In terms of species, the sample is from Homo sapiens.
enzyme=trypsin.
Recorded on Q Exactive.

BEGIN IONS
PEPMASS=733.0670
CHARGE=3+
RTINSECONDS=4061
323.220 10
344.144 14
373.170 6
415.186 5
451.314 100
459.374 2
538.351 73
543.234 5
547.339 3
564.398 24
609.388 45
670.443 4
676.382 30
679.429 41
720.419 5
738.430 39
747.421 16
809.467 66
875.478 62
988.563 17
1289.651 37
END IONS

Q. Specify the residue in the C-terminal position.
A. Lysine, K.

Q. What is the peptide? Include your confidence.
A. [+304.2071]-ELEAQLDDAVAEASK[+304.2071]
Conf.: 0.99

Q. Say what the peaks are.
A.
344.14,int LDD
451.31,y1
538.35,y2
547.34,b2
609.39,y3
676.38,b3
720.42,y4-H2O
738.43,y4
747.42,b4
809.47,y5
875.48,b5
988.56,b6
1289.65,b9

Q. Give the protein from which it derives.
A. Serine/threonine-protein kinase MRCK beta (CDC42BPB, Q9Y5S2), residues 628 to 642.